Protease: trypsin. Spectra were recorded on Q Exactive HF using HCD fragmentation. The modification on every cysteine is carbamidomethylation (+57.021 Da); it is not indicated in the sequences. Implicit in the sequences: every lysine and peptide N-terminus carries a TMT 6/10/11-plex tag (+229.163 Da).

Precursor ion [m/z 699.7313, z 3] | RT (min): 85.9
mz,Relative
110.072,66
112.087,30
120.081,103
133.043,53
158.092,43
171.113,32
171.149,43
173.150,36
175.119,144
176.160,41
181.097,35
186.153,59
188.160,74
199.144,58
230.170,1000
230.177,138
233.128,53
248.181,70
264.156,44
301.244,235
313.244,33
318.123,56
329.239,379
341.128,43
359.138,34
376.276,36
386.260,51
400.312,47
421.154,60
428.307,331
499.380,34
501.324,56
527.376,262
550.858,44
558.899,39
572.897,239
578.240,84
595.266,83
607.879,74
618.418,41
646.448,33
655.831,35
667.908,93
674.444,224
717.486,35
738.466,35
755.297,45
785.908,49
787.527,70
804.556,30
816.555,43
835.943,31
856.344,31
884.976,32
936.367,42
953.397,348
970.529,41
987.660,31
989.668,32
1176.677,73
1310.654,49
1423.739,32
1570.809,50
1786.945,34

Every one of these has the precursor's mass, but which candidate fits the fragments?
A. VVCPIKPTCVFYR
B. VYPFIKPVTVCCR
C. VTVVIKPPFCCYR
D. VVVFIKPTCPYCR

Final answer: D, VVVFIKPTCPYCR. Series b and y, matched ions: 4 for A, 3 for B, 3 for C and 17 for D.

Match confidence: confident, 99%
Peak annotations: 175.119 [y(1)], 595.266 [y(4)], 755.297 [y(5)], 856.344 [y(6)], 953.397 [y(7)], 1310.654 [y(8)], 655.831 [y(8)++], 1423.739 [y(9)], 1570.809 [y(10)], 785.908 [y(10)++], 884.976 [y(12)++], 329.239 [b(1)], 428.307 [b(2)], 527.376 [b(3)], 674.444 [b(4)], 787.527 [b(5)], 572.897 [b(6)++], 158.092 [y(1)-NH3], 318.123 [y(2)-NH3], 578.240 [y(4)-NH3], 936.367 [y(7)-NH3], 301.244 [a(1)], 400.312 [a(2)], 499.380 [a(3)], 646.448 [a(4)], 171.149 [int(VV-CO)], 199.144 [int(VV)], 341.128 [int(PTC-H2O)], 359.138 [int(PTC)], 421.154 [int(CPY)], 618.418 [int(FIK)], 717.486 [int(VFIK)], 112.087 [immonium R-NH3], 120.081 [immonium F], 133.043 [immonium C(cam)], 230.170 [tag ion]